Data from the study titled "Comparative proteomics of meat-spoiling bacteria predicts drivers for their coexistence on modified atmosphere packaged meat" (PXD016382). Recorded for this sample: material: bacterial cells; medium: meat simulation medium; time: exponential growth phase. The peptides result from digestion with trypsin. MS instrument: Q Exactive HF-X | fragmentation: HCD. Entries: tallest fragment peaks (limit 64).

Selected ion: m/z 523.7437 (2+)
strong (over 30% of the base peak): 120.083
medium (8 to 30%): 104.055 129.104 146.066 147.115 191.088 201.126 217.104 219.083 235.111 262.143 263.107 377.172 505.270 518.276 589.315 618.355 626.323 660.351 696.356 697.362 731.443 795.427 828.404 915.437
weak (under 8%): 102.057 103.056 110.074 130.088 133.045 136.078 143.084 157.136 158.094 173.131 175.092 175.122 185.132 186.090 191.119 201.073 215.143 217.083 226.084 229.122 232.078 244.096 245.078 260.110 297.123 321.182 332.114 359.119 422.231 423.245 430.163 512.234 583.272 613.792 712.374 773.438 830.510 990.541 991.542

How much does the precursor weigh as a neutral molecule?
By the relation M = (m/z − 1.00728) × 2, M is 1045.473 Da.

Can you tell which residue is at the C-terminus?
Lysine, K.

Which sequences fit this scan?
#1 MSMAGFTSSK (0.99)

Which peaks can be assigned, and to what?
147.115 y(1); 321.182 y(3); 422.231 y(4); 626.323 y(6); 697.362 y(7); 828.404 y(8); 915.437 y(9); 219.083 b(2); 129.104 y(1)-18; 130.088 y(1)-17; 201.073 b(2)-18; 332.114 b(3)-18; 191.088 a(2); 260.110 internal-MAG; 104.055 imm(M); 120.083 imm(F)
Probable second peptide in the scan: PNHYAIVLAAGQGTR, charge 3, m/z 523.29; its peaks: 175.122 y(1); 512.234 b(4); 518.276 y(5); 583.272 b(5); 589.315 y(6); 660.351 y(7); 696.356 b(6); 773.438 y(8); 795.427 b(7)